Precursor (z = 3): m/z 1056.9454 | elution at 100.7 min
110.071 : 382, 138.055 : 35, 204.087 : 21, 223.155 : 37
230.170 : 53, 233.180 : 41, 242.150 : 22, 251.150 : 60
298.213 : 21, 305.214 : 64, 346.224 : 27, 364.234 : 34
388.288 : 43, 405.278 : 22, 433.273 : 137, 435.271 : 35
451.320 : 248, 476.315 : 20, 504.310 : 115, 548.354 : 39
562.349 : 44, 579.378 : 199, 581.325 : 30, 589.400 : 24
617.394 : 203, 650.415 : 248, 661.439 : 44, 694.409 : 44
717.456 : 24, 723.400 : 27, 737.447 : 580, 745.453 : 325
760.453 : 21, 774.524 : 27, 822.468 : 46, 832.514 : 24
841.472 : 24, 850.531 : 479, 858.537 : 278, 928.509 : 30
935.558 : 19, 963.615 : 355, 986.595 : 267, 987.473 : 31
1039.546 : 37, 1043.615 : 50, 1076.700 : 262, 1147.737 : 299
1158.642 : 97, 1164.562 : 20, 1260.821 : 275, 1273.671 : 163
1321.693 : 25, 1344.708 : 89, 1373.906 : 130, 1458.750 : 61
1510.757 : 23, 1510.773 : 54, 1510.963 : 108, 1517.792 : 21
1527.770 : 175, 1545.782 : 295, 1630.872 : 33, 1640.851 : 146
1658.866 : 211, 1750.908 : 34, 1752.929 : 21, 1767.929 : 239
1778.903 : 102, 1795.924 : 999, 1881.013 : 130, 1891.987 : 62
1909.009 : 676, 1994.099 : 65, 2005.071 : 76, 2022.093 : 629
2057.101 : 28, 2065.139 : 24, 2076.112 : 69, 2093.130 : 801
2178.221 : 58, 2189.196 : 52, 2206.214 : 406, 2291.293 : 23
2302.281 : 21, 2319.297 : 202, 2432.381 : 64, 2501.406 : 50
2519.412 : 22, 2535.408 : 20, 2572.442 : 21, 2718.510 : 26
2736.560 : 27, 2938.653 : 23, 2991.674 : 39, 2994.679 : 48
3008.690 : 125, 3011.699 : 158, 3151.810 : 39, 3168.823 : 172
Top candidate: (tmtpro)-QALQLQGDDANSLHLLALLLSAQK(tmtpro)
Match probability: 99%
Next best: none found
Formula: C128[13C]14H240N34[15N]4O42
Error: -0.6 ppm
Intensity explained: 90%
Bonds covered: 23 of 23
Protein match: Tetratricopeptide repeat protein 7B (Ttc7b, A0A8I6A7F1)
Location: 540-563
Taxon: Rattus norvegicus
Neutral mass: 3167.814 Da
Fragment ions: 110.07 -> imm(H) | 223.16 -> internal-LH-CO | 242.15 -> internal-LQ | 251.15 -> internal-LH | 298.21 -> internal-LLA | 305.21 -> whole tag | 364.23 -> internal-LHL | 405.28 -> a1 | 433.27 -> b1 | 435.27 -> internal-HLLA | 451.32 -> y1 | 476.32 -> a2 | 504.31 -> b2 | 562.35 -> y2-NH3 | 579.38 -> y2 | 589.40 -> a3 | 617.39 -> b3 | 650.42 -> y3 | 717.46 -> a4 | 737.45 -> y4 | 745.45 -> b4 | 832.51 -> y5-H2O | 850.53 -> y5 | 858.54 -> b5 | 963.62 -> y6 | 986.60 -> b6 | 1043.62 -> b7 | 1076.70 -> y7 | 1147.74 -> y8 | 1158.64 -> b8 | 1260.82 -> y9 | 1273.67 -> b9 | 1344.71 -> b10 | 1373.91 -> y10 | 1458.75 -> b11 | 1510.96 -> y11 | 1517.79 -> a12 | 1527.77 -> b12-H2O | 1545.78 -> b12 | 1630.87 -> a13 | 1640.85 -> b13-H2O | 1658.87 -> b13 | 1767.93 -> a14 | 1778.90 -> b14-NH3 | 1795.92 -> b14 | 1881.01 -> a15 | 1891.99 -> b15-NH3 | 1909.01 -> b15 | 1994.10 -> a16 | 2005.07 -> b16-NH3 | 2022.09 -> b16 | 2065.14 -> a17 | 2076.11 -> b17-NH3 | 2093.13 -> b17 | 2178.22 -> a18 | 2189.20 -> b18-NH3 | 2206.21 -> b18 | 2291.29 -> a19 | 2302.28 -> b19-NH3 | 2319.30 -> b19 | 2432.38 -> b20 | 2501.41 -> b21-H2O | 2519.41 -> b21 | 2535.41 -> y21-NH3 | 2572.44 -> b22-H2O | 2718.51 -> b23 | 2736.56 -> y23 | 3168.82 -> p

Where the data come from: Biological source: Rattus norvegicus. Sample conditions: material: hippocampus; time: aged (70 weeks old at start); tmt mix: ethanol gavage and water gavage rats; fraction: 16. Proteins were digested with trypsin. Analysis was carried out on Q Exactive HF.